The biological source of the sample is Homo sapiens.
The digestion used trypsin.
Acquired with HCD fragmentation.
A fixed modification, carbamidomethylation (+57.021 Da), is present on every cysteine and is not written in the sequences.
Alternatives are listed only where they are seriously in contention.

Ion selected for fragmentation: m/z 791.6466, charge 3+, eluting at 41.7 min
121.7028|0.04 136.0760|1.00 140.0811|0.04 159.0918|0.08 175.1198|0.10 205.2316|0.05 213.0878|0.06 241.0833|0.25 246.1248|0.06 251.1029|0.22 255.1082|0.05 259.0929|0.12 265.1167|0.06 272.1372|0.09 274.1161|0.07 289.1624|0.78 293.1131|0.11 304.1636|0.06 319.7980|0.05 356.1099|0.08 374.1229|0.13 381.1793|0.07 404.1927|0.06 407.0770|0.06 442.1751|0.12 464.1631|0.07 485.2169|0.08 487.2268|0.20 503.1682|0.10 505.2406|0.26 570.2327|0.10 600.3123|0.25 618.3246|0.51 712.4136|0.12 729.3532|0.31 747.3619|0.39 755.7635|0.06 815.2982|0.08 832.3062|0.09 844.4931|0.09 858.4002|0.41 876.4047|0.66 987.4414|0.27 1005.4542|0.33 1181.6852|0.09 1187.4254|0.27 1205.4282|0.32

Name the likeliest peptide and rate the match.
QGSWEDEEEDYEEELTDNR, very strong

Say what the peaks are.
imm. Y 136.0760 | y2 289.1624 | y7 876.4047 | y5 618.3246 | y7-H2O 858.4002 | y6 747.3619 | y8 1005.4542 | b10 1205.4282 | y6-H2O 729.3532 | b10-H2O 1187.4254 | y8-H2O 987.4414 | y4 505.2406 | int. EE-H2O 241.0833 | y5-H2O 600.3123 | y4-H2O 487.2268 | int. EDE 374.1229 | b4-NH3 442.1751 | int. EE 259.0929 | int. YE 293.1131 | b5-H2O 570.2327 | int. EDEE 503.1682 | y1 175.1198 | b7 832.3062 | y2-NH3 272.1372 | int. EDE-H2O 356.1099 | imm. W 159.0918 | b7-NH3 815.2982 | y3 404.1927 | b3-H2O 255.1082

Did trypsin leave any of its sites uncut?
Count: 0.

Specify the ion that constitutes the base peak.
Assignment for m/z 136.0760: imm. Y, i.e. the immonium ion of tyrosine.